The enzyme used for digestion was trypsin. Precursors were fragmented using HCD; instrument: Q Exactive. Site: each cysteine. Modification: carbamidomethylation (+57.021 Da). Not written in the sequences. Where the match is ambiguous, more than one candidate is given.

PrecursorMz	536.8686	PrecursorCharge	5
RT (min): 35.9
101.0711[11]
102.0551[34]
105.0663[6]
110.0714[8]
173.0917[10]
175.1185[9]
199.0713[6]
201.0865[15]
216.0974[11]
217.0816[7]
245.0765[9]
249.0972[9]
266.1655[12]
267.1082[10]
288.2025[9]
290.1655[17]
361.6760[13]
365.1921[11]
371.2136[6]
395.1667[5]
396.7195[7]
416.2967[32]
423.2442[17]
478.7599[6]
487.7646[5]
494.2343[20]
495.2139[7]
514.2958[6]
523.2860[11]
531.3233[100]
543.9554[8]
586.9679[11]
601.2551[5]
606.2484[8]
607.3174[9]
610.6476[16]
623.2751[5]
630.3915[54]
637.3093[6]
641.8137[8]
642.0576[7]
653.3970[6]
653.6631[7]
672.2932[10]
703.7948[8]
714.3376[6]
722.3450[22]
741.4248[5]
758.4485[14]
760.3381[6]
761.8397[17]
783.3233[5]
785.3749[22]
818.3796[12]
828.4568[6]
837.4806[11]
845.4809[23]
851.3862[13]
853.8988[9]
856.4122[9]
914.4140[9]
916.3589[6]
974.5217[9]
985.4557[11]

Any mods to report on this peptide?
Yes, list deamidation on N20.

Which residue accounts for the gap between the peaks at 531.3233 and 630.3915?
The residue matching the gap of 99.0682 is valine (V), residue mass 99.0684.

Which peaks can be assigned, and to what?
175.1185 y1, 288.2025 y2, 416.2967 y3, 531.3233 y4, 266.1655 y4++, 630.3915 y5, 758.4485 y6, 845.4809 y7, 423.2442 y7++, 974.5217 y8, 487.7646 y8++, 523.2860 y9++, 543.9554 y14+++, 586.9679 y15+++, 610.6476 y16+++, 653.6631 y17+++, 365.1921 b3, 494.2343 b4, 607.3174 b5, 722.3450 b6, 361.6760 b6++, 851.3862 b7, 761.8397 b13++, 818.3796 b14++, 853.8988 b15++, 514.2958 y4-NH3, 741.4248 y6-NH3, 371.2136 y6-NH3++, 828.4568 y7-NH3, 478.7599 y8-H2O++, 173.0917 int EA-CO, 199.0713 int ES-H2O, 201.0865 int EA, 216.0974 int SQ, 217.0816 int ES, 245.0765 int DE, 249.0972 int HE-H2O, 267.1082 int HE, 395.1667 int QHE, 101.0711 Imm-Q, 102.0551 Imm-E, 110.0714 Imm-H

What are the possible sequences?
VQHELDEAEERADIAESQVN(+0.98)KLR
Confidence: 99%
Alternative assignments: none found

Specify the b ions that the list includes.
b3, b4, b5, b6, b7, b13, b14 and b15.

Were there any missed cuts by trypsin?
It contains 2, located after R11 and K21.

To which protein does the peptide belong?
Myosin-6 (MYH6, P13533), residues 1901 to 1923 (not unique: other genes encoding it, 1).